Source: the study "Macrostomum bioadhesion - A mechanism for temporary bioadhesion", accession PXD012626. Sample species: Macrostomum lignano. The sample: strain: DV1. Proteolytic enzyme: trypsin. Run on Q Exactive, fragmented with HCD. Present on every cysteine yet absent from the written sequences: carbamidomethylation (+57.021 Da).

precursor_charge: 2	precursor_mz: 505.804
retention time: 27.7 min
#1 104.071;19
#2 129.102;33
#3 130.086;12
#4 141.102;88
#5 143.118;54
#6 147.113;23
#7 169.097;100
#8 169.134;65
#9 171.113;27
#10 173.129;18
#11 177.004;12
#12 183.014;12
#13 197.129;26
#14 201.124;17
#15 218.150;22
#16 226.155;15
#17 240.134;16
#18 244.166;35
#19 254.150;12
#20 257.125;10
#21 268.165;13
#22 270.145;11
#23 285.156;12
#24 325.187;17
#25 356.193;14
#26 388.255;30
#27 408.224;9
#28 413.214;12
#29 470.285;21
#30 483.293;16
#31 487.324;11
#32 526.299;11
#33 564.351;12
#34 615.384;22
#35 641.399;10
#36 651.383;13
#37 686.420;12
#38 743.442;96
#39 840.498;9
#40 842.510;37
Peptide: APVGAGAVGIAK
Match probability: 0.99
Chemical formula: C45H79N13O13
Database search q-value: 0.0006
Observed mass: 1009.593 Da
Residues the ladder does not order: G6-A7, G9-I10
Marked peaks: [(129.102, "y1-H2O"), (130.086, "y1-NH3"), (141.102, "a2"), (143.118, "internal AV-CO"), (147.113, "y1"), (169.097, "b2"), (169.134, "internal PV-CO"), (171.113, "internal AV"), (197.129, "internal PV"), (201.124, "y2-NH3"), (218.150, "y2"), (254.150, "internal PVG"), (257.125, "internal GAGA"), (268.165, "b3"), (285.156, "internal VGAG"), (325.187, "b4"), (388.255, "y4"), (470.285, "y11++"), (487.324, "y5"), (615.384, "y7"), (686.420, "y8"), (743.442, "y9"), (842.510, "y10")]